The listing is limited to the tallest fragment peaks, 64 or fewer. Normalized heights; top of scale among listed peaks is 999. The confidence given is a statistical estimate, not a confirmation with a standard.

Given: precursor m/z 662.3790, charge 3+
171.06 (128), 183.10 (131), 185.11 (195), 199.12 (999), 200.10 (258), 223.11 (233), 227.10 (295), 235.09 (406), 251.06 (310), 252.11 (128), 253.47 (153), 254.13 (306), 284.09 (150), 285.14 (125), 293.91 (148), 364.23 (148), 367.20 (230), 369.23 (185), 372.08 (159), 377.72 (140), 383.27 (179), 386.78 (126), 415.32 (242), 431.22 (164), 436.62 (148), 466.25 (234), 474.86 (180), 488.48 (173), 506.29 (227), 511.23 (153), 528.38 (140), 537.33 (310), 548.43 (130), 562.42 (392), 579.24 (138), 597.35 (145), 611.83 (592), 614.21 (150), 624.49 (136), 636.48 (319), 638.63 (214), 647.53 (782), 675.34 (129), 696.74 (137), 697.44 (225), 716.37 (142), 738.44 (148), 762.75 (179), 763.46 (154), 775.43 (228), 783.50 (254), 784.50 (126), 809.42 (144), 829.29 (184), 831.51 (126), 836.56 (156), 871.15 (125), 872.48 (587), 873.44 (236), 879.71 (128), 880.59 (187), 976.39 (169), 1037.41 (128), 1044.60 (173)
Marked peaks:
a2	199.12
b2	227.10
y2	254.13
y3	367.20
y4	466.25
b10²⁺	528.38
y5	537.33
y6	636.48
b12²⁺	675.34
y7	783.50
y7+i	784.50
y15²⁺	831.51
y10	1044.60
Hits:
1. ILPHHQNTGGFFVAVLVK[Label:13C(6)15N(2)] (very strong, 99%)
Share of listed intensity explained: 26%
Bond coverage: 10 of 17
Protein: RNA cytosine C(5)-methyltransferase NSUN2 (NSUN2, Q08J23)
Position in protein: 412-429
Species: Homo sapiens
Precursor neutral mass: 1984.115 Da
Residues the ladder does not order: H4-T8, V17-K18

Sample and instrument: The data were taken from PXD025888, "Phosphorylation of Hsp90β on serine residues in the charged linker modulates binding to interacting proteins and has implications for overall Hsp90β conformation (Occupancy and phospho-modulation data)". The sample material stems from Homo sapiens. The peptides were measured on Orbitrap Fusion. The fragment scans are low resolution (about ±0.5 m/z).